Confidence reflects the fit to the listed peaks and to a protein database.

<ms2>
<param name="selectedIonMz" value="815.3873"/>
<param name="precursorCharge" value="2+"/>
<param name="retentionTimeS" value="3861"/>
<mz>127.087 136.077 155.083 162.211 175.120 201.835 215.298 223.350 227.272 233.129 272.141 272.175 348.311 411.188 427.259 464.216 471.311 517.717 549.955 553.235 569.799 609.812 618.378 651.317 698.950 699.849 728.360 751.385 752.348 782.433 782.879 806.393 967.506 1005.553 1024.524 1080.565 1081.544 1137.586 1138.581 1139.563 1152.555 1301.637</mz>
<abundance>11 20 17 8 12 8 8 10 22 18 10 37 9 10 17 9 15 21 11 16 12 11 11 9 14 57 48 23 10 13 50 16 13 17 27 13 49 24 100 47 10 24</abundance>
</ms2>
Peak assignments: 175.120 y1 +R; 272.175 y2 +P; 471.311 y4 +AK; 618.378 y5 +F; 967.506 y8 +GQ[Deamidated]Y; 1024.524 y9 +G; 1081.544 y10 +G; 1138.581 y11 +G; 569.799 y11++; 1301.637 y12 +Y; 651.317 y12++; 699.849 y13++ +P; 728.360 y14++ +G; 806.393 prec-H2O++; 127.087 internal-GP-CO; 155.083 internal-GP; 136.077 imm(Y)
Shortlist:
1. SSGPYGGGGQ[Deamidated]YFAKPR (prob. 70%)
Measured neutral mass: 1628.760 Da

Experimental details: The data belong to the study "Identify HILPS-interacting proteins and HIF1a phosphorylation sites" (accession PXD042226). Material from Homo sapiens was analysed. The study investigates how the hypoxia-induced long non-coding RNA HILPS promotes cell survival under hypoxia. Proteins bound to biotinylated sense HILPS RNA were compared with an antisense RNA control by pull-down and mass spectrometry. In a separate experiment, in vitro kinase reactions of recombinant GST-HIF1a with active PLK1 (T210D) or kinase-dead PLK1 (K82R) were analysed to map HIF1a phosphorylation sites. Sample conditions: material: RNA pull-down eluate; treatment: bait: biotinylated sense HILPS RNA. The enzyme used for digestion was trypsin. MS instrument: Q Exactive | fragmentation: HCD.